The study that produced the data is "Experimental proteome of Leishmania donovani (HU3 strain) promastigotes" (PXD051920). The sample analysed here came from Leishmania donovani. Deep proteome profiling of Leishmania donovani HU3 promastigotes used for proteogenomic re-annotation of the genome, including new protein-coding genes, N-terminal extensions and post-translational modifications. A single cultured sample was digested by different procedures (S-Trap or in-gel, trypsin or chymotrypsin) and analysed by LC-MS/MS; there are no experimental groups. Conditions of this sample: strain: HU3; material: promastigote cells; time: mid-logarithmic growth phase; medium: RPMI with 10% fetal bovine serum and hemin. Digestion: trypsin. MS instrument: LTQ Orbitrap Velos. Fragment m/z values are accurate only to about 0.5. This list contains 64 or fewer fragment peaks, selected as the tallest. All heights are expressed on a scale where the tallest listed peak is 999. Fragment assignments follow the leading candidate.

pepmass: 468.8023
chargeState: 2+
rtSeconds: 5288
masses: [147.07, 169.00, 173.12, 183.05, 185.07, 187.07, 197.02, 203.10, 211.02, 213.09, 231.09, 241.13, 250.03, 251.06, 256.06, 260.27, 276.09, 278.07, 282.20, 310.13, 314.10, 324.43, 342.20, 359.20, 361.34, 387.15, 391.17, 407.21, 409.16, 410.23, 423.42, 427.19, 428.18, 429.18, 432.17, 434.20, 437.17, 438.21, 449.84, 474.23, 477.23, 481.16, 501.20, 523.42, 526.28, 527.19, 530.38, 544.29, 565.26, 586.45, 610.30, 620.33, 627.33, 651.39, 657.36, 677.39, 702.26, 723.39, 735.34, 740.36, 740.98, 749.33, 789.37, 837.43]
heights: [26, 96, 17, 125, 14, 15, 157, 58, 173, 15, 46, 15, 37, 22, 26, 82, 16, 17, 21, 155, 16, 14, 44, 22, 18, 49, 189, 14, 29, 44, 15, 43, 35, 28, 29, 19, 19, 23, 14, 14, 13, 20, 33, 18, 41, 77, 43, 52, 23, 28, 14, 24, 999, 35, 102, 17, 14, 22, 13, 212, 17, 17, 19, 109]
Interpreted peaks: 147.07 is y1, 530.38 is y5, 627.33 is y6, 740.36 is y7, 837.43 is y8, 197.02 is b2, 310.13 is b3, 342.20 is y3-H2O, 723.39 is y7-NH3, 169.00 is a2, 282.20 is a3
ID: VPLPAVNVK, probable
Modified residues: none | Calculated mass: 935.5804 Da | Bonds covered: 5 of 8 | Measured neutral mass: 935.590 Da | Order not shown by the fragments: A5-V8